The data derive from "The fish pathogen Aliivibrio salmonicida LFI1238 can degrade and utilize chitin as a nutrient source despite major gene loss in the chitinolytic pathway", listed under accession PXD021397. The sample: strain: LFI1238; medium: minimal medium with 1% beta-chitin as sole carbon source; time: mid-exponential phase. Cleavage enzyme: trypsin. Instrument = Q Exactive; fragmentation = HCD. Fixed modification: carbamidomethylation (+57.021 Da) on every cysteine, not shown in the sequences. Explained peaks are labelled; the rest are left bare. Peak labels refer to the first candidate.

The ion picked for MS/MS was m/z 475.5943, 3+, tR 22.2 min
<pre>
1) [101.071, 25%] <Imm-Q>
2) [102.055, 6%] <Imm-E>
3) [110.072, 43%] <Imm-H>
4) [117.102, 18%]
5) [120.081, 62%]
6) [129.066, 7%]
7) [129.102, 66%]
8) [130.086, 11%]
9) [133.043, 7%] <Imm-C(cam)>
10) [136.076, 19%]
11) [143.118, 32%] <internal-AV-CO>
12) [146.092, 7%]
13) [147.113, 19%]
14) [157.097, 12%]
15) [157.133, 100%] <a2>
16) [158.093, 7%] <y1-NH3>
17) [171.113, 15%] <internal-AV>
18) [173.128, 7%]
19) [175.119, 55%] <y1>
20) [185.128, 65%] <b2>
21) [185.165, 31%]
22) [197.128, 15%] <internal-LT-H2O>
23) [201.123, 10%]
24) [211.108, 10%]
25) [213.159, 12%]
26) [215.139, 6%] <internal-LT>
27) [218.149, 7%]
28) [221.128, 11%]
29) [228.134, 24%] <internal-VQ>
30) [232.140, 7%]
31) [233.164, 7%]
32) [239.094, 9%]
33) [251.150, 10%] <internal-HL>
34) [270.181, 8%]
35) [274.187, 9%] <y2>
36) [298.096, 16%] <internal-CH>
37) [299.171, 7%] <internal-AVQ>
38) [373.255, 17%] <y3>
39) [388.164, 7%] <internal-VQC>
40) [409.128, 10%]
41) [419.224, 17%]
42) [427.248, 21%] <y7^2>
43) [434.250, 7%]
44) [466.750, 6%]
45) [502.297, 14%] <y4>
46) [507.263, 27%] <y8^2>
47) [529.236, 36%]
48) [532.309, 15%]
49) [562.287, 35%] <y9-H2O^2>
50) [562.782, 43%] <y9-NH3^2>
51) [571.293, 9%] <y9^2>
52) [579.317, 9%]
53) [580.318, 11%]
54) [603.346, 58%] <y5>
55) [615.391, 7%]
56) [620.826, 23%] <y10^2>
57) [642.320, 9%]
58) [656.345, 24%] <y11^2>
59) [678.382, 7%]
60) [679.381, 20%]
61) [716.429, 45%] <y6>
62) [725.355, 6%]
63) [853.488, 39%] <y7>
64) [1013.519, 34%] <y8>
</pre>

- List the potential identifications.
  LAVQCHLTEVVR
Chance of being right: 99%
Lower-ranked matches: none

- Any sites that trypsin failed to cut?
  Zero.

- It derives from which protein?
  Alpha-galactosidase (VSAL_II0770, B6ES39), residues 342 to 353.

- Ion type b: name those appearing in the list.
  b2.